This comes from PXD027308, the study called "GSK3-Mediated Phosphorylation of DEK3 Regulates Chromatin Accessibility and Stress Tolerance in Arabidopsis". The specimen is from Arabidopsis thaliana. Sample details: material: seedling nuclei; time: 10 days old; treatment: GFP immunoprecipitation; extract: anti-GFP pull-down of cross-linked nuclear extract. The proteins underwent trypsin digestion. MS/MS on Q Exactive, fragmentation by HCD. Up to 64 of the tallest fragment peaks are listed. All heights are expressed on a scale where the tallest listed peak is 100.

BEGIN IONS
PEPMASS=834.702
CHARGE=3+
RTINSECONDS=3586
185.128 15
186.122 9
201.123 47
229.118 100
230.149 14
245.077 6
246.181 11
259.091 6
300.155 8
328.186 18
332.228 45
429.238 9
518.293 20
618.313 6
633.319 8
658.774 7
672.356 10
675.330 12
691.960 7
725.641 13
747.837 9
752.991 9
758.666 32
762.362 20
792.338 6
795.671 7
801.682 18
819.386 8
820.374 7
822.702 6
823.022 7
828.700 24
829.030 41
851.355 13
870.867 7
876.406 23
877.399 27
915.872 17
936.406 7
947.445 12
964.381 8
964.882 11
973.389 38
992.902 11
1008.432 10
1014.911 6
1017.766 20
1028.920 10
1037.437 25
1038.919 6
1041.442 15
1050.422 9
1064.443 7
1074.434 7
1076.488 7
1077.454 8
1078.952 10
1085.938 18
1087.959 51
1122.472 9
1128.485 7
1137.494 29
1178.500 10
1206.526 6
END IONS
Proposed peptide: VEVTKDEGQAEATNMDEDADGKK plus a sodium ion in place of a proton (+21.982 Da), site not determined - 90%
Neutral mass: 2501.084 Da
Identified fragments:
int(GK) 186.12
a2 201.12
b2 229.12
int(TK) 230.15
int(DE) 245.08
b3 328.19
y3 332.23
b4 429.24
y5 518.29
y6 633.32
b6 672.36
y20 3+ 725.64
b14 2+ 747.84
y21 3+ 758.67
y7 762.36
y22 3+ 801.68
prec-H2O 3+ 828.70
prec-NH3 3+ 829.03
y16 2+ 851.36
b16 2+ 870.87
y8 877.40
y17 2+ 915.87
y18-H2O 2+ 964.38
y18-NH3 2+ 964.88
y18 2+ 973.39
b18 2+ 992.90
y9 1008.43
y19-NH3 2+ 1028.92
y19 2+ 1037.44
y20-H2O 2+ 1078.95
b20 2+ 1085.94
y20 2+ 1087.96
y10 1122.47
y21-H2O 2+ 1128.49
y21 2+ 1137.49
b22 2+ 1178.50